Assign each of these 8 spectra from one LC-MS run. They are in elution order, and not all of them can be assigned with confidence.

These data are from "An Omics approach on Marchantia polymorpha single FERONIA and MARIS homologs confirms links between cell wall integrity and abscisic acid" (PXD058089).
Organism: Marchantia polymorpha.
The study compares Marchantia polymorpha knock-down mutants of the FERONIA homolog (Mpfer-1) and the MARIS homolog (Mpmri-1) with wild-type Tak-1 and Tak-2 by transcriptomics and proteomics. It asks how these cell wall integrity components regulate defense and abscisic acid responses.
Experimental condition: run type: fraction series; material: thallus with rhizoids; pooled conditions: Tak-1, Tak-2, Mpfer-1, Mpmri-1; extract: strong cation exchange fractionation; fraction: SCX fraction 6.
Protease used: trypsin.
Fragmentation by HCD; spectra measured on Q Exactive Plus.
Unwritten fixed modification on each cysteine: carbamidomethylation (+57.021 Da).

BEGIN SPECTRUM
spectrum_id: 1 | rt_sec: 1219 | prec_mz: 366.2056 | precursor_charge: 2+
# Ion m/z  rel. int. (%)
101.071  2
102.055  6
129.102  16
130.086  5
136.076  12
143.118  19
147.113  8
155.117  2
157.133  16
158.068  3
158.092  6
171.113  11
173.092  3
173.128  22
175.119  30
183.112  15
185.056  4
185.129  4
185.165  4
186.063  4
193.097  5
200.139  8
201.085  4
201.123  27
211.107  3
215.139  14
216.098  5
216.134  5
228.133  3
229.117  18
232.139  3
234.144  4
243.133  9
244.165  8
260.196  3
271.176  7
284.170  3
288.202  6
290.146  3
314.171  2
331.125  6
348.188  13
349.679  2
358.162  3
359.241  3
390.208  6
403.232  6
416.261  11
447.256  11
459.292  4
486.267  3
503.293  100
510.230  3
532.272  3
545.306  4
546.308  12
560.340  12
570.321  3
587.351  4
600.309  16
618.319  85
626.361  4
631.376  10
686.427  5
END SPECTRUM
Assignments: {"175.119": "y1", "288.202": "y2", "359.241": "y3", "416.261": "y4", "503.293": "y5", "618.319": "y6", "229.117": "b2", "158.092": "y1-NH3", "271.176": "y2-NH3", "486.267": "y5-NH3", "600.309": "y6-H2O", "211.107": "b2-H2O", "201.123": "a2", "157.133": "int. AI-CO", "185.129": "int. AI", "216.098": "int. SGA", "331.125": "int. DSGA"}
Best candidate: IDSGAIR (98%)
PTMs: none
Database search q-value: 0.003
Precursor neutral mass: 730.397 Da

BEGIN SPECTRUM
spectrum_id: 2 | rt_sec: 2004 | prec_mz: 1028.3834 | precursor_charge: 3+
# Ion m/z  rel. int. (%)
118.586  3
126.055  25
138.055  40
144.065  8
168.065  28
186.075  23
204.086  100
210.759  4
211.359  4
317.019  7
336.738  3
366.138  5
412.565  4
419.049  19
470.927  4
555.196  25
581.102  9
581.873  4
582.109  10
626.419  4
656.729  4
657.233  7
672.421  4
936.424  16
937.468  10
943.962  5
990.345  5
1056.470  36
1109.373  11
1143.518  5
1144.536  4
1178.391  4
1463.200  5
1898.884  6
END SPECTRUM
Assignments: -
Best candidate: unknown
Precursor neutral mass: 3082.128 Da

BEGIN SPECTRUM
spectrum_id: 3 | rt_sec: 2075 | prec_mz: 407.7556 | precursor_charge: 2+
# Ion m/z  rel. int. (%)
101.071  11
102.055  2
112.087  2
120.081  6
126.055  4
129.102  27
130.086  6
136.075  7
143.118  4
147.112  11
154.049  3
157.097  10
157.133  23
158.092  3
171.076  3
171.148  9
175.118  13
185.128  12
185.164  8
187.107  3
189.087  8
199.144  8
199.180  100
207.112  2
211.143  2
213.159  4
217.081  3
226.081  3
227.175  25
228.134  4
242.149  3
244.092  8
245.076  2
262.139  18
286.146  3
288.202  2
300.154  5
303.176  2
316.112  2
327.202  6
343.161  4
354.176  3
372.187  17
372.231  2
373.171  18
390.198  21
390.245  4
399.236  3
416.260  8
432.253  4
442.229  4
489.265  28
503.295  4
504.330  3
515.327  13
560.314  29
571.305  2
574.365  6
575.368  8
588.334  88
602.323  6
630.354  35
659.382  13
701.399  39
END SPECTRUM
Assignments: {"147.112": "y1", "262.139": "y2", "390.198": "y3", "489.265": "y4", "588.334": "y5", "227.175": "b2", "129.102": "y1-H2O", "130.086": "y1-NH3", "372.187": "y3-H2O", "373.171": "y3-NH3", "571.305": "y5-NH3", "199.180": "a2", "171.148": "int. VV-CO", "185.164": "int. IV-CO", "199.144": "int. VV", "213.159": "int. IV", "228.134": "int. VQ", "244.092": "int. QD", "327.202": "int. VVQ", "343.161": "int. VQD", "442.229": "int. VVQD", "101.071": "immonium Q"}
Best candidate: LIVVQDK (90%)
PTMs: none
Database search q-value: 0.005
Taxon: Marchantia polymorpha
Precursor neutral mass: 813.497 Da
Likely interfering peptide: IADVIQR (2+), giving y1 175.118, b2 185.128, b3 300.154, y2 303.176, y3 416.260, y4 515.327, y5 630.354

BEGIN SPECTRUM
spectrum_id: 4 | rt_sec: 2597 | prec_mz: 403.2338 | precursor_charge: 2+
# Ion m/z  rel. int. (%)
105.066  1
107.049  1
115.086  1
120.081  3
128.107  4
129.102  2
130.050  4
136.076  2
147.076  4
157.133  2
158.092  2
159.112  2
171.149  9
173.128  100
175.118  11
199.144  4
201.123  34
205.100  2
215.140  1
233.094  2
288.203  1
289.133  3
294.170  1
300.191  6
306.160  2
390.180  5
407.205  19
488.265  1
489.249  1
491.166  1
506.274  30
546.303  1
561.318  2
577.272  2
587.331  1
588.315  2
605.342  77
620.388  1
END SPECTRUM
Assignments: {"175.118": "y1", "306.160": "y2", "407.205": "y3", "506.274": "y4", "605.342": "y5", "201.123": "b2", "300.191": "b3", "158.092": "y1-NH3", "289.133": "y2-NH3", "390.180": "y3-NH3", "488.265": "y4-H2O", "489.249": "y4-NH3", "587.331": "y5-H2O", "588.315": "y5-NH3", "294.170": "y5-H2O(2+)", "173.128": "a2", "171.149": "int. VV-CO", "199.144": "int. VV", "205.100": "int. TM-CO", "233.094": "int. TM"}
Best candidate: SIVVTMR (90%)
PTMs: none
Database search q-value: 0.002
Taxon: Marchantia polymorpha
Precursor neutral mass: 804.453 Da

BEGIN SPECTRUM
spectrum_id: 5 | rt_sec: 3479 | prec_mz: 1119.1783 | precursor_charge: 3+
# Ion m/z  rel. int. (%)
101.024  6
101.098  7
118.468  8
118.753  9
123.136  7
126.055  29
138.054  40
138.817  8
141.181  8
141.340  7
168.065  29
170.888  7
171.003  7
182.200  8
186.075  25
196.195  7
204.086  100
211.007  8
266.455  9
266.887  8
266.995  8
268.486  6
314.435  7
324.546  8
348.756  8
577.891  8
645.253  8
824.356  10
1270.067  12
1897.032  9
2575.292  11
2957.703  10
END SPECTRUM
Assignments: -
Best candidate: unassigned
Precursor neutral mass: 3354.513 Da

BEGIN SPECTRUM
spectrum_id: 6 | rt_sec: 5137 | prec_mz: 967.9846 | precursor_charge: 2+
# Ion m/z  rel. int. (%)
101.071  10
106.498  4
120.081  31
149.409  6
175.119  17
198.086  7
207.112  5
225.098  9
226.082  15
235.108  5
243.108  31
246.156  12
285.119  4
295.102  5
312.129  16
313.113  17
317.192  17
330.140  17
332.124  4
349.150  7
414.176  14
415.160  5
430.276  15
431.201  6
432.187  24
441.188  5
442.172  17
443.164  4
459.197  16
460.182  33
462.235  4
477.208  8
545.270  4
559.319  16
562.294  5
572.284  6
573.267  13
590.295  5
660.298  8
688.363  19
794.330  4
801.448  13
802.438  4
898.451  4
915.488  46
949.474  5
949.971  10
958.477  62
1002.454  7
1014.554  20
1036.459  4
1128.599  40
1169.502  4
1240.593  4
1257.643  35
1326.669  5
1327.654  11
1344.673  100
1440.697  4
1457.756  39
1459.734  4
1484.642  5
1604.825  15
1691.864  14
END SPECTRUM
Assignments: -
Best candidate: unassigned
Precursor neutral mass: 1933.955 Da

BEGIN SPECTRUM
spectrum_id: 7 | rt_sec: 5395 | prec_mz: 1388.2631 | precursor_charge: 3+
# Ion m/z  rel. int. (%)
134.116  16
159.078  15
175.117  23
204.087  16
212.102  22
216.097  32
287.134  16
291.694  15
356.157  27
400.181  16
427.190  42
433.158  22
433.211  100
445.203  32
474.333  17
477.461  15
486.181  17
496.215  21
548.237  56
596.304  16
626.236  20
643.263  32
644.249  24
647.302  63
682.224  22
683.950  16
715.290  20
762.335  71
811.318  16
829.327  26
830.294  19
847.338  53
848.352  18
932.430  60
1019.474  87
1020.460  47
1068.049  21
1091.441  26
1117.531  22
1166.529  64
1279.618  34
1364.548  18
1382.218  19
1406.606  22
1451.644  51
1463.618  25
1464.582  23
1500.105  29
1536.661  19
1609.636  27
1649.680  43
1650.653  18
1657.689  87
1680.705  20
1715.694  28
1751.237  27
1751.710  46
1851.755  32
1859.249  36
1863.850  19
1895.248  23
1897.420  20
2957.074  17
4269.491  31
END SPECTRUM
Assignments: -
Best candidate: not identified
Precursor neutral mass: 4161.767 Da

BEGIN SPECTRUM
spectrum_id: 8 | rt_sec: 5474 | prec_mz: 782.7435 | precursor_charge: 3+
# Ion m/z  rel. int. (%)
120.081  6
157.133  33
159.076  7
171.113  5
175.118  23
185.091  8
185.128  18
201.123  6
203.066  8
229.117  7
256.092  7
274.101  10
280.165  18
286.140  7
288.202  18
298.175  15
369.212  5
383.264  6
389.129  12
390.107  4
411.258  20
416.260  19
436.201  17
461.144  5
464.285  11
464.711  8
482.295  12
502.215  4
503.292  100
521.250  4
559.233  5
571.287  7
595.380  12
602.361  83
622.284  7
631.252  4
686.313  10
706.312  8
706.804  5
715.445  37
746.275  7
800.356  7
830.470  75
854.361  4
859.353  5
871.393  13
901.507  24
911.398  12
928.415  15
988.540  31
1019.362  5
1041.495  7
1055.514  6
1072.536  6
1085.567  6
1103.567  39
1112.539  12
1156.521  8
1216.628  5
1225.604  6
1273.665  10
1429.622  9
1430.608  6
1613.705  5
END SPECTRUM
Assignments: -
Best candidate: not identified
Precursor neutral mass: 2345.209 Da